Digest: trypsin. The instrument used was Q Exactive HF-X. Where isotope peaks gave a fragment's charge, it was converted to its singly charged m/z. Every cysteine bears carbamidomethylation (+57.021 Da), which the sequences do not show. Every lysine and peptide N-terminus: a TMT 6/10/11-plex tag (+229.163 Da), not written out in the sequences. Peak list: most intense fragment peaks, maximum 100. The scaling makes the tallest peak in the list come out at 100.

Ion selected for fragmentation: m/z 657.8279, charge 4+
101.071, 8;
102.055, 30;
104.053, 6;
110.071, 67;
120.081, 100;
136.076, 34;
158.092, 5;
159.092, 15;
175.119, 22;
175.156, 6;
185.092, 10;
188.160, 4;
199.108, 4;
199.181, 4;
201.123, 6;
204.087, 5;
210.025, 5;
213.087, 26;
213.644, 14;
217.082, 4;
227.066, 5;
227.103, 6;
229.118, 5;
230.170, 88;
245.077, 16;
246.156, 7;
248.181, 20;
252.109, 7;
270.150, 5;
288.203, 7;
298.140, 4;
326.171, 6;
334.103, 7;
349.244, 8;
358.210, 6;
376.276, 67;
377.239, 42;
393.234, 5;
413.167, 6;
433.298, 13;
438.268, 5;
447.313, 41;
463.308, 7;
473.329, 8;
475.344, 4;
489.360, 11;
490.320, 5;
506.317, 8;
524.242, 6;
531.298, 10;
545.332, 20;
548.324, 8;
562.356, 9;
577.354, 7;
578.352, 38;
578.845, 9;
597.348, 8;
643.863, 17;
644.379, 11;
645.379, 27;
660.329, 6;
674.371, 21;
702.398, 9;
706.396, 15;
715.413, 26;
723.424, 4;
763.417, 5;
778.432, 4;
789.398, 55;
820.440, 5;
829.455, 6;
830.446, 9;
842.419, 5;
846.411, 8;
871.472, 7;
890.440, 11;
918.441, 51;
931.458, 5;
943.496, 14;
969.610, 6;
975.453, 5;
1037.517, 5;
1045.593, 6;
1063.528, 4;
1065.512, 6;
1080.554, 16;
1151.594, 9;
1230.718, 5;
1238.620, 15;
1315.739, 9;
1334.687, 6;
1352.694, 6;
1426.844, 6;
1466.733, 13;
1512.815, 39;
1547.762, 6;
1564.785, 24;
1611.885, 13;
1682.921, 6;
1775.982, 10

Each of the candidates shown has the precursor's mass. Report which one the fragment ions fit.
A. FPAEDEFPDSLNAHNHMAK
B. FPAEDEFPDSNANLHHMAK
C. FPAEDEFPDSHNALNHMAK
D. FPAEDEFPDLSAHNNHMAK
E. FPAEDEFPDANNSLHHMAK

Choice D (FPAEDEFPDLSAHNNHMAK).

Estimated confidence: near certain
Ion assignments:
120.081 F immonium
230.170 tag ion
376.276 y1
110.071 H immonium
789.398 b5
918.441 b6
377.239 b1
447.313 y2
578.352 y3
102.055 E immonium
715.413 y4
213.087 internal-PD
674.371 b4
545.332 b3
245.077 internal-ED
1080.554 y7
1238.620 y9
943.496 y6
1466.733 y11
890.440 a6
185.092 internal-PD-CO
1151.594 y8
349.244 a1
252.109 internal-HN
1334.687 y10-NH3
829.455 y5
326.171 internal-PDL
358.210 y4++
1065.512 b7
201.123 internal-LS
104.053 M immonium
413.167 internal-PAED
1037.517 a7
229.118 internal-DL
227.066 internal-ED-H2O
1063.528 y7-NH3
217.082 internal-ED-CO
298.140 internal-PAE